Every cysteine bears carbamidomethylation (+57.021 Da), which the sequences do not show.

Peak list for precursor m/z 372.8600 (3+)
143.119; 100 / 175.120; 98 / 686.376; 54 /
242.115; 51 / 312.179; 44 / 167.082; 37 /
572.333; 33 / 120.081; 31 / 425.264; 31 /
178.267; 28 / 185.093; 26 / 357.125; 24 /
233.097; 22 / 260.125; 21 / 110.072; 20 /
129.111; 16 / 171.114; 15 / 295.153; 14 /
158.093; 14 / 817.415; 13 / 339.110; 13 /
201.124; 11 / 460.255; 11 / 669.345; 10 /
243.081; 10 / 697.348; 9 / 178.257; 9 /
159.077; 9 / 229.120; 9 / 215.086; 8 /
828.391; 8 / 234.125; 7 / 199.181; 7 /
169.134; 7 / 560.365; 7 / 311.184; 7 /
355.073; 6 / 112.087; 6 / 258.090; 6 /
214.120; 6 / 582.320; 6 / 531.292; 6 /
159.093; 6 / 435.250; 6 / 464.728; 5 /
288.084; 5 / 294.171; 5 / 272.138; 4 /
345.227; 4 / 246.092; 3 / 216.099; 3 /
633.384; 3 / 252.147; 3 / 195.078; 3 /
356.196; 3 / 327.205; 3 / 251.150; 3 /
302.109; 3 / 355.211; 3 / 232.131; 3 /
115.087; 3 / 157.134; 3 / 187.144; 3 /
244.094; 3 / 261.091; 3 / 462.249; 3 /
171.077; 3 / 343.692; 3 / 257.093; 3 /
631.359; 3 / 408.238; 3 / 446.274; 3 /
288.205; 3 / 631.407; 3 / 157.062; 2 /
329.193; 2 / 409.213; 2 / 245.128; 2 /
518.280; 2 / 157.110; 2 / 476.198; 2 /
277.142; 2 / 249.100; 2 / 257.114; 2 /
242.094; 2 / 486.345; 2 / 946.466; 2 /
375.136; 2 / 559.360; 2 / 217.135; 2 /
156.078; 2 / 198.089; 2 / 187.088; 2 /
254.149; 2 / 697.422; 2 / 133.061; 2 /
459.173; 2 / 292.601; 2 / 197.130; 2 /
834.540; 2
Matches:
1. AVEMNFLHR, 99%
PTMs: none
Matched intensity: 57%
Bonds covered: 7 of 8
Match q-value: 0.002
Neutral mass: 1115.558 Da
Fragment ions:
mz,ion
110.072,imm H
112.087,imm R-NH3
120.081,imm F
143.119,a2
157.110,y1-H2O
158.093,y1-NH3
171.114,b2
175.120,y1
201.124,int VE-CO
229.120,int VE
233.097,int EM-CO
243.081,int EM-H2O
246.092,int MN
251.150,int LH
261.091,int EM
294.171,y2-H2O
295.153,y2-NH3
312.179,y2
343.692,y5^2+
357.125,int EMN-H2O
375.136,int EMN
408.238,y3-NH3
409.213,y6^2+
425.264,y3
464.728,y7-H2O^2+
572.333,y4
669.345,y5-NH3
686.376,y5
817.415,y6
946.466,y7

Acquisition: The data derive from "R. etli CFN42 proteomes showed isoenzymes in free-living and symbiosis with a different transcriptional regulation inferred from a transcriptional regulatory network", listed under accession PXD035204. This sample is of Rhizobium etli CFN 42 origin. The sample: strain: CFN42; material: bacteroids from root nodules; setting: symbiosis with Phaseolus vulgaris; time: 18 days post-inoculation. Cleaved with trypsin. Acquisition: HCD on LTQ.